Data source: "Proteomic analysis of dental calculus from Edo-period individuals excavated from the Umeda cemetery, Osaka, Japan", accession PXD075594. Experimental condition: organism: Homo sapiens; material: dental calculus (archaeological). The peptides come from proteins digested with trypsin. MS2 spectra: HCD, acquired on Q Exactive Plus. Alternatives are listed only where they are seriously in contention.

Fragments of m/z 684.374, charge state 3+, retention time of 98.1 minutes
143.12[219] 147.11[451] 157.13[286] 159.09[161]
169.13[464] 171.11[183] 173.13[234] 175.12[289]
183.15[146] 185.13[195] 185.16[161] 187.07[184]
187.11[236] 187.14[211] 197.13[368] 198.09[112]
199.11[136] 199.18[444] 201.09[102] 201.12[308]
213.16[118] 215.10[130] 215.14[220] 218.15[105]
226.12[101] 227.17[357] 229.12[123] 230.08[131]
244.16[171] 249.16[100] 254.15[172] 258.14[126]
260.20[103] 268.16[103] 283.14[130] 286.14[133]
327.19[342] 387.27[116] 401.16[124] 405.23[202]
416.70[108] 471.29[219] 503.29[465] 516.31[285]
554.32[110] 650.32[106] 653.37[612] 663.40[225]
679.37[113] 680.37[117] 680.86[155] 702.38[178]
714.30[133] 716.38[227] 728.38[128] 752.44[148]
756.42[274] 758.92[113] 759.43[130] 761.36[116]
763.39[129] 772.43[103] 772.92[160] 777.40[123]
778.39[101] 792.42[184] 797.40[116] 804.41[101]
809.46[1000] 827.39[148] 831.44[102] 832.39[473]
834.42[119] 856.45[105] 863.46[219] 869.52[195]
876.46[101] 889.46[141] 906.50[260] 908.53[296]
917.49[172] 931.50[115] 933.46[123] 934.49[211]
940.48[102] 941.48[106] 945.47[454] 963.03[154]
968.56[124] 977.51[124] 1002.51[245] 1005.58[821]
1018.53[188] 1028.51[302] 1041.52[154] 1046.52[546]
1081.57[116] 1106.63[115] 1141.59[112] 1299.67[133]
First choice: N(deam)NEFRVAITPVGVHELVR
Chance of being right: 60%
Runners-up: NN(deam)EFRVAITPVGVHELVR (confidence 35%)
Observed mass: 2050.100 Da
Marked peaks (best match): 175.12: y1 | 230.08: b2 | 254.15: internal PVG | 327.19: y5(2+) | 387.27: y3 | 405.23: y7(2+) | 416.70: b7(2+) | 503.29: y9(2+) | 516.31: y4 | 653.37: y5 | 752.44: y6 | 761.36: b6 | 792.42: y7-NH3 | 809.46: y7 | 832.39: b7 | 889.46: b16(2+) | 908.53: y8 | 945.47: b8 | 1005.58: y9 | 1018.53: a9 | 1028.51: b9-H2O | 1046.52: b9 | 1106.63: y10 | 1299.67: b12